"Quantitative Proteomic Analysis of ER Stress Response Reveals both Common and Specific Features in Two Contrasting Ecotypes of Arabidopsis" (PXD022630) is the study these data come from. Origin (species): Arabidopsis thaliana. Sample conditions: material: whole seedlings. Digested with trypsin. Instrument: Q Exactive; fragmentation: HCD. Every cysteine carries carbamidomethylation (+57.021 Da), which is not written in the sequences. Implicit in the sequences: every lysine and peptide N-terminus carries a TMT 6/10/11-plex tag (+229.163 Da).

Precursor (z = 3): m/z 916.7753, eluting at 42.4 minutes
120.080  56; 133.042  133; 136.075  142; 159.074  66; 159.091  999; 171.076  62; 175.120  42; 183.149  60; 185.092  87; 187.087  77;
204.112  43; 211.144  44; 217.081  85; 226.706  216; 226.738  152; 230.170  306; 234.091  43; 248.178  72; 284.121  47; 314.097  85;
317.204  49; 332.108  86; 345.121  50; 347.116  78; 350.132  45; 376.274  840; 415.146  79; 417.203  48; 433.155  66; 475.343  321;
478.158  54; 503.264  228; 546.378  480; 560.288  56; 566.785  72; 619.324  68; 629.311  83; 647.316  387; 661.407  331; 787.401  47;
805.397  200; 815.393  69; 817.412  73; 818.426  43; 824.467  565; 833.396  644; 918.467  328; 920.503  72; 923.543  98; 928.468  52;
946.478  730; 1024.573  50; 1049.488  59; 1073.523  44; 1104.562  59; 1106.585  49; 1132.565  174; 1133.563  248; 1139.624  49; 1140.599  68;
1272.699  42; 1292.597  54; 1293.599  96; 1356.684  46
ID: SADGSWLWCTTDDTVYDAVK - 99%
Mods: only the fixed ones | Chemical formula: C116[13C]8H184N26[15N]2O40S | Precursor error: -4.1 ppm | Matched intensity: 75% | Cleavages seen: 16 of 19 | Residues the ladder does not order: A2-D3, T10-D12
What each peak is:
120.080  56 unknown; 133.042  133 immonium C(cam); 136.075  142 immonium Y; 159.074  66 unknown; 159.091  999 immonium W; 171.076  62 unknown; 175.120  42 unknown; 183.149  60 unknown; 185.092  87 unknown; 187.087  77 unknown;
204.112  43 unknown; 211.144  44 unknown; 217.081  85 int TD; 226.706  216 unknown; 226.738  152 unknown; 230.170  306 cleaved tag; 234.091  43 unknown; 248.178  72 unknown; 284.121  47 unknown; 314.097  85 int TDD-18;
317.204  49 b1; 332.108  86 int TDD; 345.121  50 unknown; 347.116  78 int WC; 350.132  45 int YDA; 376.274  840 y1; 415.146  79 unknown; 417.203  48 unknown; 433.155  66 int TTDD; 475.343  321 y2;
478.158  54 int CTTD; 503.264  228 b3; 546.378  480 y3; 560.288  56 b4; 566.785  72 unknown; 619.324  68 a5; 629.311  83 b5-18; 647.316  387 b5; 661.407  331 y4; 787.401  47 unknown;
805.397  200 a6; 815.393  69 b6-18; 817.412  73 unknown; 818.426  43 unknown; 824.467  565 y5; 833.396  644 b6; 918.467  328 unknown; 920.503  72 unknown; 923.543  98 y6; 928.468  52 b7-18;
946.478  730 b7; 1024.573  50 y7; 1049.488  59 unknown; 1073.523  44 unknown; 1104.562  59 a8; 1106.585  49 unknown; 1132.565  174 b8; 1133.563  248 unknown; 1139.624  49 y8; 1140.599  68 unknown;
1272.699  42 unknown; 1292.597  54 b9; 1293.599  96 unknown; 1356.684  46 unknown